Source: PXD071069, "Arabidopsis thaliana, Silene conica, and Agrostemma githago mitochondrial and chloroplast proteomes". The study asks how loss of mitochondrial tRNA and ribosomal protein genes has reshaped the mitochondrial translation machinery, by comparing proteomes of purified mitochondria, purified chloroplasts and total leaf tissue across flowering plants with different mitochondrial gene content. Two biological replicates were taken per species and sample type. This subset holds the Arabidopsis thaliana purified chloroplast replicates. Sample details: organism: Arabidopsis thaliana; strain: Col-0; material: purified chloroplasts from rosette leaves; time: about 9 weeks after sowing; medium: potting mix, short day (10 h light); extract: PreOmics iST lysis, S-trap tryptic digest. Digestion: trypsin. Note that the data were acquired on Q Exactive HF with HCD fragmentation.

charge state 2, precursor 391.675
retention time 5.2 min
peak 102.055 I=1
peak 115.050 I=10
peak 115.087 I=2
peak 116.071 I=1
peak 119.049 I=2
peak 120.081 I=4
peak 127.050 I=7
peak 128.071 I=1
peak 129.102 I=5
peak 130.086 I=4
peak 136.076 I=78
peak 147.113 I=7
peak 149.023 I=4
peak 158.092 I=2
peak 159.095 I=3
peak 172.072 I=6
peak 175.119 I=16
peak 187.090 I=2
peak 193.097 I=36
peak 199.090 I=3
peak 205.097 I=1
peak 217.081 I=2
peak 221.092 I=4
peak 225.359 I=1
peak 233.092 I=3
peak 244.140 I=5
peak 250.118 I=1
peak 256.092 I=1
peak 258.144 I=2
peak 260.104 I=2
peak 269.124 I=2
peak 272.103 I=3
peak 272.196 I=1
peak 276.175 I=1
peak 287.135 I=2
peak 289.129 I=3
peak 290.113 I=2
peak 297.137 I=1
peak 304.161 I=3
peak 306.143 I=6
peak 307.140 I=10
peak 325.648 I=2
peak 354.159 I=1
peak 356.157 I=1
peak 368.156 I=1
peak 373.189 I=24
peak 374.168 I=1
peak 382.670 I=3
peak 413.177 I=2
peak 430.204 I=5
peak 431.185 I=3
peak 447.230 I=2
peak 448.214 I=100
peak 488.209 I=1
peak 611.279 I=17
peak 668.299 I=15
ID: GGGYGSER
Probability correct: 0.98
PTMs: none
Chemical formula: C31H47N11O13
Calculated mass: 781.3355 Da
Explained intensity: 73%
Bonds covered: 5 of 7
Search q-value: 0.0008
Fragment matches:
m/z 175.119: y1 +R
m/z 304.161: y2 +E
m/z 448.214: y4 +GS
m/z 611.279: y5 +Y
m/z 306.143: y5²⁺
m/z 668.299: y6 +G
m/z 115.050: b2 +GG
m/z 172.072: b3 +G
m/z 158.092: y1-NH3
m/z 287.135: y2-NH3
m/z 374.168: y3-NH3
m/z 430.204: y4-H2O
m/z 431.185: y4-NH3
m/z 297.137: y5-H2O²⁺
m/z 325.648: y6-H2O²⁺
m/z 354.159: y7-H2O²⁺
m/z 382.670: prec-H2O²⁺
m/z 193.097: internal GY-CO
m/z 217.081: internal SE
m/z 221.092: internal GY
m/z 102.055: Imm-E
m/z 136.076: Imm-Y